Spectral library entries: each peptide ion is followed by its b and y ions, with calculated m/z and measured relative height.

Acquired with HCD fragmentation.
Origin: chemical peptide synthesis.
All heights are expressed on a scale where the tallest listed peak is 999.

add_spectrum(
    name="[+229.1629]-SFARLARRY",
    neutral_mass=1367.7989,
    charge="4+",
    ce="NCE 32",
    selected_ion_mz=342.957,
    peaks=[(182.081,44,"y1"),(283.164,78,"y4 2+"),(302.519,44,"y7 3+"),(317.202,999,"b1"),(338.182,100,"y2"),(339.706,289,"y5 2+"),(344.549,55,"b7 3+"),(346.208,211,"b4 2+"),(351.542,122,"y8 3+"),(396.582,33,"b8 3+"),(402.750,44,"b5 2+"),(438.269,55,"b6 2+"),(453.275,33,"y7 2+"),(464.271,577,"b2"),(526.809,89,"y8 2+"),(535.308,111,"b3")]
)

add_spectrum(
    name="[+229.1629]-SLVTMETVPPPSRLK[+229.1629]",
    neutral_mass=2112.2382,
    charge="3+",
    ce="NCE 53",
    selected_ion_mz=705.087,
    peaks=[(317.202,999,"b1"),(376.276,360,"y1"),(430.286,949,"b2"),(463.803,40,"y6 2+"),(489.360,170,"y2"),(529.355,679,"b3"),(612.387,310,"y9 2+"),(630.402,599,"b4"),(645.461,20,"y3"),(761.443,100,"b5"),(829.546,30,"y5"),(890.485,100,"b6"),(926.598,50,"y6"),(1023.651,40,"y7")]
)

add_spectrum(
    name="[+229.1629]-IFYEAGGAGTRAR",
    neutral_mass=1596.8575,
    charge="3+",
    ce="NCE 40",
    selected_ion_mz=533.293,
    peaks=[(175.119,360,"y1"),(201.632,10,"y3 2+"),(246.156,120,"y2"),(252.156,20,"y4 2+"),(280.667,40,"y5 2+"),(316.185,60,"y6 2+"),(343.254,539,"b1"),(344.696,80,"y7 2+"),(373.207,130,"y8 2+"),(402.257,20,"y3"),(408.725,480,"y9 2+"),(473.247,80,"y10 2+"),(490.323,999,"b2"),(503.305,20,"y4"),(554.778,150,"y11 2+"),(560.326,80,"y5"),(628.313,380,"y12 2+"),(631.363,50,"y6"),(653.386,729,"b3"),(676.862,60,"b11 2+"),(688.385,60,"y7"),(712.380,70,"b12 2+"),(745.406,180,"y8"),(782.429,689,"b4"),(816.443,170,"y9"),(853.466,80,"b5"),(910.487,100,"b6"),(945.486,110,"y10"),(967.509,100,"b7"),(1038.546,20,"b8"),(1108.549,60,"y11"),(1196.615,30,"b10"),(1255.618,30,"y12")]
)

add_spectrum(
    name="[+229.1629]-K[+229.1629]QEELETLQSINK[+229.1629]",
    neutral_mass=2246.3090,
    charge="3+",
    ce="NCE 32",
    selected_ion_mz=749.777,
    peaks=[(294.218,30,"b1 2+"),(358.247,40,"b2 2+"),(376.276,220,"y1"),(409.750,20,"y5 2+"),(422.768,140,"b3 2+"),(487.290,400,"b4 2+"),(490.319,619,"y2"),(543.832,300,"b5 2+"),(587.428,30,"b1"),(603.403,300,"y3"),(608.353,869,"b6 2+"),(658.877,999,"b7 2+"),(690.435,749,"y4"),(715.419,490,"b8 2+"),(779.448,559,"b9 2+"),(818.493,440,"y5"),(822.964,230,"b10 2+"),(844.529,30,"b3"),(879.506,40,"b11 2+"),(931.577,140,"y6"),(936.528,50,"b12 2+"),(973.572,70,"b4"),(1032.625,120,"y7"),(1086.656,50,"b5"),(1161.668,50,"y8"),(1215.698,90,"b6"),(1274.752,30,"y9"),(1316.746,60,"b7"),(1403.794,20,"y10"),(1429.830,50,"b8"),(1557.889,20,"b9")]
)

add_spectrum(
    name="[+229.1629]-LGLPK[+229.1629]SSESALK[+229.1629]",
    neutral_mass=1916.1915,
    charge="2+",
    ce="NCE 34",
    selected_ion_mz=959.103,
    peaks=[(343.254,310,"b1"),(376.276,669,"y1"),(400.276,400,"b2"),(432.255,100,"y6 2+"),(489.360,180,"y2"),(513.360,749,"b3"),(560.397,90,"y3"),(635.892,50,"b8 2+"),(647.429,210,"y4"),(702.927,999,"y9 2+"),(714.927,130,"b10 2+"),(759.469,160,"y10 2+"),(771.469,120,"b11 2+"),(776.472,40,"y5"),(787.980,440,"y11 2+"),(863.504,110,"y6"),(967.670,140,"b5"),(1270.777,90,"b8"),(1357.809,40,"b9"),(1404.846,350,"y9"),(1428.846,60,"b10"),(1541.930,60,"b11"),(1574.952,90,"y11")]
)